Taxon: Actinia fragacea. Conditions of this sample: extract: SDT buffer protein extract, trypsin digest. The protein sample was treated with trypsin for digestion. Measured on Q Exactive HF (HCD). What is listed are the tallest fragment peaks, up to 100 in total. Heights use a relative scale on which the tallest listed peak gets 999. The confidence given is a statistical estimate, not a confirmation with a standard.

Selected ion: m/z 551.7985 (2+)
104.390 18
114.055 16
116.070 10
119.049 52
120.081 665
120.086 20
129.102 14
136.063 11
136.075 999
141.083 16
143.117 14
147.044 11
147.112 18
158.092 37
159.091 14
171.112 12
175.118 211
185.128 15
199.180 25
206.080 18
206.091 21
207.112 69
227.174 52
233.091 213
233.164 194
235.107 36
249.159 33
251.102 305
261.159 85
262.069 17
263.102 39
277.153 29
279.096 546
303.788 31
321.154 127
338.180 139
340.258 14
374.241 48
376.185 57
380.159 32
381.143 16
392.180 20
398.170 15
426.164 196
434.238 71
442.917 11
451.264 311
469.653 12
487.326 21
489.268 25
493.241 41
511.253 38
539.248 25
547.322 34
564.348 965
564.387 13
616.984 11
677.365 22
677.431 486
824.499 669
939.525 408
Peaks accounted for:
- y1 +R, 175.12
- y2 +Y, 338.18
- y3 +L, 451.26
- y4 +I, 564.35
- y5 +I, 677.43
- y6 +F, 824.50
- y7 +D, 939.53
- b2 +YD, 279.10
- b3 +F, 426.16
- b4 +I, 539.25
- y1-NH3, 158.09
- y2-NH3, 321.15
- y3-NH3, 434.24
- y4-NH3, 547.32
- a2, 251.10
- a3, 398.17
- a4, 511.25
- int II-CO, 199.18
- int II, 227.17
- int FI-CO, 233.16
- int DF-CO, 235.11
- int LY-CO, 249.16
- int FI, 261.16
- int DF, 263.10
- int LY, 277.15
- int IIL, 340.26
- int FII, 374.24
- int DFI, 376.19
- int FIIL, 487.33
- int DFII, 489.27
- Imm-F, 120.08
- Imm-Y, 136.08
Proposed peptides:
1. YDFIILYR [0.99]
Formula: C55H79N11O13 | Theoretical neutral mass: 1101.5859 Da | Mass error: -3.1 ppm | Explained intensity: 90% | Bond coverage: 7 of 7 | Protein: Mammalian ependymin-related protein 1-like (LOC116299581, A0A6P8I695) | Specificity: one end was not made by the enzyme | Residues whose order the peaks leave open: none